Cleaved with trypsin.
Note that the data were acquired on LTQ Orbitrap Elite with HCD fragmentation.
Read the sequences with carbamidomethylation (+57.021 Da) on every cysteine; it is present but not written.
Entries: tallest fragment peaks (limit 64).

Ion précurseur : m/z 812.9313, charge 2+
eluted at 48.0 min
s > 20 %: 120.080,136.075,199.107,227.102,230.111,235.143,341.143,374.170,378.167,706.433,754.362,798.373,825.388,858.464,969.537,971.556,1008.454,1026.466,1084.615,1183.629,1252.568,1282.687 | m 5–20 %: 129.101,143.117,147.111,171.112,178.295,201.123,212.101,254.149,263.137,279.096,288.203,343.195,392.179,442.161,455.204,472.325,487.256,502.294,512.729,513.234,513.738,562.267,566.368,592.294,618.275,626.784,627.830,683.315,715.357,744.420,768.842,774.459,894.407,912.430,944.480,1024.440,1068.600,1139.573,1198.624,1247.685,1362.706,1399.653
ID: VYDYILNEIQQVK
Reliability: very high, 99%
Molecular formula: C75H117N17O23; Calculated mass: 1623.8508 Da; Mass error: -1.7 ppm; Matched intensity: 22%; Observed mass: 1623.848 Da
What each peak is: {"129.101": "y1-H2O", "136.075": "immonium Y", "147.111": "y1", "235.143": "a2", "263.137": "b2", "378.167": "b3", "392.179": "internal DYI", "502.294": "y4", "744.420": "y6", "858.464": "y7", "971.556": "y8", "1084.615": "y9", "1247.685": "y10", "1362.706": "y11"}